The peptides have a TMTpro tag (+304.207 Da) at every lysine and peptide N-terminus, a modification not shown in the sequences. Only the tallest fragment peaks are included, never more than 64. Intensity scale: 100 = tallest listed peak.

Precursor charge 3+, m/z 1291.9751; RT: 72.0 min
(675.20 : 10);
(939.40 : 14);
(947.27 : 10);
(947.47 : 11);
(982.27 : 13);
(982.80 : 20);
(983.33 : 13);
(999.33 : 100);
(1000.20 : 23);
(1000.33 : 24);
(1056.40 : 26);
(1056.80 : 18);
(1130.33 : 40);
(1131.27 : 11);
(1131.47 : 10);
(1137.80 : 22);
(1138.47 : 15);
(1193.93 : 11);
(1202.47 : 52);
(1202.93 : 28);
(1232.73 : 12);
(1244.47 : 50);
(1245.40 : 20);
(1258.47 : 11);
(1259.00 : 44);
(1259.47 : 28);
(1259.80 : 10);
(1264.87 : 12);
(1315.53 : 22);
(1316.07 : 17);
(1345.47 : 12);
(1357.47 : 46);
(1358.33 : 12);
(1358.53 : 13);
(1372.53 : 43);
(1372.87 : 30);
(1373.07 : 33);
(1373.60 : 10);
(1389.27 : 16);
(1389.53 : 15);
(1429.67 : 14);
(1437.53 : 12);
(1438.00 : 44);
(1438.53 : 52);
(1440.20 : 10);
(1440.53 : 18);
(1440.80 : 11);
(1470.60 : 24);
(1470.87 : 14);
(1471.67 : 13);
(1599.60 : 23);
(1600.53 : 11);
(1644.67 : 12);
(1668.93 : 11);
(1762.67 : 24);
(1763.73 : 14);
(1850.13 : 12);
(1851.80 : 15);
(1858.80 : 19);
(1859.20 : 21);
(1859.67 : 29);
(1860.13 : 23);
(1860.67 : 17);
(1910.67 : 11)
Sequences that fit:
* ADNNFNKE(-18.01)QQNAFYEILNMPNLNEEQR - 20%
* AD(-18.01)NNFNKEQQNAFYEILNMPNLNEEQR - 15%
The doubt is over which residue is modified.
Observed mass: 3872.903 Da
Identified fragments (best match):
y5 675.20
b11^2 947.47
y8 999.33
y8 M+1 1000.20
b13^2 1056.40
y9 1130.33
y9 M+1 1131.27
b14^2 1137.80
b15^2 1202.47
y10 1244.47
y10 M+1 1245.40
b16^2 1259.00
b17^2 1315.53
y11 1357.47
y11 M+1 1358.33
b18^2 1372.53
b19^2 1438.53
y12 1470.60
y13 1599.60
y13 M+1 1600.53
y14 1762.67
y14 M+1 1763.73
b26^2 1850.13

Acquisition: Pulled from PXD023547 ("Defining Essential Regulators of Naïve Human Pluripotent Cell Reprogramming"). Species: Homo sapiens. Sample details: material: pluripotent stem cell chromatin; extract: anti-PCGF3+5 chromatin immunoprecipitation (RIME). The protease here was trypsin. MS instrument: Orbitrap Fusion Lumos | fragmentation: CID. Fragment tolerance: 0.5 m/z.